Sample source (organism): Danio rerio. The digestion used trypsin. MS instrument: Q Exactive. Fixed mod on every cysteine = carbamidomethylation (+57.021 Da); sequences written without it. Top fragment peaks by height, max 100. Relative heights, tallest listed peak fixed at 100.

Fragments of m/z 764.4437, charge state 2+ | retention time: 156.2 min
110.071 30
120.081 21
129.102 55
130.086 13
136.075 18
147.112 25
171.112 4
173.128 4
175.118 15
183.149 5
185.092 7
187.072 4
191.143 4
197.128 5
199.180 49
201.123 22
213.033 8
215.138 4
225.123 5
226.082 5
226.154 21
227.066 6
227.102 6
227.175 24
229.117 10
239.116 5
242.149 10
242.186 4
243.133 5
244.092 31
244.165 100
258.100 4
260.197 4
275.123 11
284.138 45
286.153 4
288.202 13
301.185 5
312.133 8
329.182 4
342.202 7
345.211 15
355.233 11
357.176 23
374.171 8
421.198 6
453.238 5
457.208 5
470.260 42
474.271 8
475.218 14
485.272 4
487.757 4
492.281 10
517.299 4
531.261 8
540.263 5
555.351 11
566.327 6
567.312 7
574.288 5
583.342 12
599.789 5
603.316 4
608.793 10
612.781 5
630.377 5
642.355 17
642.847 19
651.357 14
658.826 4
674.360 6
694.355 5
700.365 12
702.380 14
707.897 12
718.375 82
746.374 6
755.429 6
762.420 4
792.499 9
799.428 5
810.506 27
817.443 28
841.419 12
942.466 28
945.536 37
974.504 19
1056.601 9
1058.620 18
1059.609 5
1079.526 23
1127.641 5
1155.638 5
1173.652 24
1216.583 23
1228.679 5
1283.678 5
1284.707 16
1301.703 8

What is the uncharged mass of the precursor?
From (m/z − 1.00728) × 2 we get 1526.873 Da.

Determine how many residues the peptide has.
It has 13 residues.

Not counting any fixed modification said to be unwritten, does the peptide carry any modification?
No, nothing to report.

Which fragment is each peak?
147.112 is y1; 244.165 is y2; 345.211 is y3; 492.281 is y4; 718.375 is y6; 817.443 is y7; 945.536 is y8; 1058.620 is y9; 1173.652 is y10; 1301.703 is y11; 651.357 is y11^2+; 707.897 is y12^2+; 227.175 is b2; 355.233 is b3; 470.260 is b4; 583.342 is b5; 810.506 is b7; 1284.707 is b11; 129.102 is y1-H2O; 130.086 is y1-NH3; 226.154 is y2-H2O; 474.271 is y4-H2O; 603.316 is y5-H2O; 700.365 is y6-H2O; 799.428 is y7-H2O; 1155.638 is y10-H2O; 642.355 is y11-H2O^2+; 642.847 is y11-NH3^2+; 453.238 is b4-NH3; 792.499 is b7-H2O; 199.180 is a2; 555.351 is a5; 755.429 is precursor-H2O^2+; 197.128 is int. VP; 201.123 is int. DI-CO; 227.102 is int. PE; 229.117 is int. DI; 242.149 is int. LQ; 242.186 is int. IK; 244.092 is int. QD; 357.176 is int. LQD; 374.171 is int. PEF; 475.218 is int. PEFT; 485.272 is int. QDIK; 120.081 is imm. F

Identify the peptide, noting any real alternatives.
LLQDIKVPEFTPK - 0.99
Looks chimeric with: LGQTAGQQILEQLK (2+, m/z 763.93): 171.112 is b2; 260.197 is y2; 517.299 is y4; 630.377 is y5; 1056.601 is y9; 1127.641 is y10; 1228.679 is y11